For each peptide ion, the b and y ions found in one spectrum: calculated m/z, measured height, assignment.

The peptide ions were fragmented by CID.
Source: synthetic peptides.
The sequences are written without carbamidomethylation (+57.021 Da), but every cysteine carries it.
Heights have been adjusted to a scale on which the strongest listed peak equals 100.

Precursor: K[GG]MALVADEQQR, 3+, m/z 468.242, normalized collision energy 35
152.092 (1) [y2^2+]
175.119 (12) [y1]
216.122 (3) [y3^2+]
280.643 (7) [y4^2+]
303.178 (33) [y2]
329.191 (46) [b5^2+]
338.156 (50) [y5^2+]
364.710 (95) [b6^2+]
374.186 (95) [b2]
422.223 (43) [b7^2+]
423.209 (25) [y7^2+]
431.236 (48) [y3]
445.223 (8) [b3]
479.751 (2) [y8^2+]
486.745 (35) [b8^2+]
515.270 (7) [y9^2+]
550.774 (26) [b9^2+]
558.307 (48) [b4]
560.279 (28) [y4]
580.790 (9) [y10^2+]
614.803 (32) [b10^2+]
657.375 (100) [b5]
675.306 (55) [y5]
728.412 (36) [b6]
746.343 (26) [y6]
843.439 (7) [b7]
845.411 (1) [y7]

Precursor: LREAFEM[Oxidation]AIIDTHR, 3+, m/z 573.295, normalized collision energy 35
175.119 (4) [y1]
207.116 (1) [y3^2+]
270.192 (4) [b2]
312.178 (5) [y2]
321.172 (9) [y5^2+]
373.695 (4) [b6^2+]
377.714 (7) [y6^2+]
399.235 (7) [b3]
413.226 (20) [y3]
447.213 (13) [b7^2+]
470.272 (10) [b4]
482.731 (26) [b8^2+]
486.750 (9) [y8^2+]
528.253 (51) [y4]
539.273 (20) [b9^2+]
551.271 (7) [y9^2+]
595.816 (3) [b10^2+]
617.341 (13) [b5]
624.806 (5) [y10^2+]
641.337 (100) [y5]
653.329 (3) [b11^2+]
660.324 (3) [y11^2+]
703.853 (2) [b12^2+]
724.846 (3) [y12^2+]
746.383 (25) [b6]
754.421 (23) [y6]
772.382 (7) [b13^2+]
802.896 (2) [y13^2+]
825.458 (12) [y7]
893.419 (7) [b7]
964.456 (29) [b8]
972.493 (2) [y8]
1077.540 (12) [b9]

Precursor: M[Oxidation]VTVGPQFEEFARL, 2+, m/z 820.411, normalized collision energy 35
247.111 (4) [b2]
288.203 (7) [y2]
348.159 (11) [b3]
359.240 (7) [y3]
447.227 (2) [b4]
504.249 (8) [b5]
506.309 (9) [y4]
568.790 (3) [y9^2+]
597.301 (8) [y10^2+]
635.351 (11) [y5]
646.835 (9) [y11^2+]
697.359 (25) [y12^2+]
729.360 (1) [b7]
746.893 (3) [y13^2+]
754.864 (42) [b13^2+]
764.394 (15) [y6]
876.428 (1) [b8]
911.462 (10) [y7]
1005.471 (7) [b9]
1134.514 (9) [b10]
1136.573 (43) [y9]
1193.595 (100) [y10]
1281.582 (8) [b11]
1292.663 (26) [y11]
1352.619 (4) [b12]
1393.711 (23) [y12]

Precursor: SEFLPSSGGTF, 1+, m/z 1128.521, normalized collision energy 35
364.150 (1) [b3]
468.209 (1) [y5]
477.234 (2) [b4]
574.287 (1) [b5]
652.294 (100) [y7]
661.319 (2) [b6]
748.351 (5) [b7]
765.378 (16) [y8]
805.373 (4) [b8]
862.394 (4) [b9]
912.446 (7) [y9]
963.442 (17) [b10]

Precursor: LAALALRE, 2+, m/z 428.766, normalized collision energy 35
148.060 (7) [y1]
185.128 (41) [b2]
256.166 (35) [b3]
304.162 (14) [y2]
336.706 (8) [y6^2+]
355.240 (21) [b7^2+]
369.250 (30) [b4]
372.224 (2) [y7^2+]
417.246 (40) [y3]
440.287 (16) [b5]
488.283 (82) [y4]
553.371 (7) [b6]
601.367 (34) [y5]
672.404 (100) [y6]
709.472 (24) [b7]
743.441 (8) [y7]

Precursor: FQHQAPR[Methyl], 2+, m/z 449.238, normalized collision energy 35
189.135 (2) [y1]
276.134 (17) [b2]
286.187 (10) [y2]
311.675 (100) [y5^2+]
357.224 (19) [y3]
375.704 (2) [y6^2+]
413.193 (18) [b3]
485.283 (30) [y4]
541.252 (9) [b4]
612.289 (6) [b5]
622.342 (55) [y5]

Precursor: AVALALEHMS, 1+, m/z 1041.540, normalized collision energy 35
374.149 (3) [y3]
426.271 (2) [b5]
503.192 (5) [y4]
539.355 (3) [b6]
616.276 (4) [y5]
668.398 (9) [b7]
687.313 (5) [y6]
800.397 (4) [y7]
805.457 (46) [b8]
871.434 (7) [y8]
936.497 (100) [b9]
970.503 (2) [y9]

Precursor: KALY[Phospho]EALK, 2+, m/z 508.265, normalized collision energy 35
147.113 (2) [y1]
200.139 (3) [b2]
260.197 (3) [y2]
313.223 (2) [b3]
331.234 (8) [y3]
408.699 (2) [y6^2+]
444.217 (1) [y7^2+]
460.277 (3) [y4]
556.253 (1) [b4]
685.296 (8) [b5]
703.306 (11) [y5]
756.333 (8) [b6]
816.390 (40) [y6]
869.417 (31) [b7]
887.427 (100) [y7]

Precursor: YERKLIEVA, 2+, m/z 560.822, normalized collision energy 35
189.123 (3) [y2]
293.113 (5) [b2]
318.166 (2) [y3]
336.718 (2) [y6^2+]
345.700 (3) [b5^2+]
402.242 (9) [b6^2+]
414.769 (15) [y7^2+]
431.250 (1) [y4]
449.214 (6) [b3]
466.764 (30) [b7^2+]
516.298 (100) [b8^2+]
577.309 (4) [b4]
672.429 (4) [y6]
690.393 (11) [b5]
803.477 (25) [b6]
828.530 (3) [y7]
932.520 (14) [b7]

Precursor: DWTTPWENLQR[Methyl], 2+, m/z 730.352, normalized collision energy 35
302.114 (11) [b2]
317.193 (3) [y2]
337.185 (2) [y5^2+]
403.161 (6) [b3]
430.277 (3) [y3]
478.751 (13) [y7^2+]
504.209 (8) [b4]
529.275 (23) [y8^2+]
544.320 (9) [y4]
579.799 (18) [y9^2+]
601.262 (7) [b5]
673.363 (24) [y5]
787.341 (4) [b6]
859.442 (1) [y6]
916.384 (2) [b7]
956.495 (100) [y7]
1030.427 (2) [b8]
1057.542 (19) [y8]
1143.510 (3) [b9]
1158.590 (10) [y9]
1271.569 (9) [b10]

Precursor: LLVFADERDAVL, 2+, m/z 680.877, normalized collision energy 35
227.175 (3) [b2]
231.170 (2) [y2]
326.244 (3) [b3]
473.312 (2) [b4]
530.277 (3) [b9^2+]
544.349 (3) [b5]
565.796 (65) [b10^2+]
567.793 (7) [y10^2+]
573.336 (2) [y5]
615.330 (100) [b11^2+]
624.335 (27) [y11^2+]
659.376 (4) [b6]
702.378 (2) [y6]
788.419 (2) [b7]
817.405 (6) [y7]
888.442 (6) [y8]
944.520 (2) [b8]
1035.510 (10) [y9]
1059.547 (1) [b9]
1130.584 (30) [b10]
1134.579 (5) [y10]
1229.652 (4) [b11]

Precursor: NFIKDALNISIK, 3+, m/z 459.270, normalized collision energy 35
147.113 (6) [y1]
230.660 (2) [y4^2+]
252.152 (2) [b4^2+]
260.197 (10) [y2]
262.119 (5) [b2]
287.682 (6) [y5^2+]
309.666 (2) [b5^2+]
344.224 (13) [y6^2+]
345.184 (13) [b6^2+]
347.229 (25) [y3]
375.203 (7) [b3]
379.742 (10) [y7^2+]
401.727 (49) [b7^2+]
437.256 (21) [y8^2+]
460.313 (2) [y4]
501.303 (12) [y9^2+]
503.298 (7) [b4]
515.290 (14) [b9^2+]
557.845 (100) [y10^2+]
558.806 (57) [b10^2+]
574.356 (90) [y5]
615.348 (88) [b11^2+]
618.325 (5) [b5]
631.379 (30) [y11^2+]
687.440 (7) [y6]
689.362 (12) [b6]
758.477 (2) [y7]
802.446 (8) [b7]
916.489 (4) [b8]

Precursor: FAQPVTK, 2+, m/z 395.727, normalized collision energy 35
147.113 (4) [y1]
219.113 (54) [b2]
248.160 (10) [y2]
286.674 (10) [y5^2+]
347.229 (55) [y3]
444.282 (100) [y4]
543.293 (5) [b5]
572.340 (87) [y5]
643.377 (18) [y6]
644.340 (11) [b6]

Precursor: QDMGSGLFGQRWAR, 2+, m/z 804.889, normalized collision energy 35
432.235 (2) [y3]
589.315 (1) [y10^2+]
617.826 (1) [y11^2+]
683.346 (100) [y12^2+]
740.859 (2) [y13^2+]
773.417 (4) [y6]
1434.658 (2) [b13]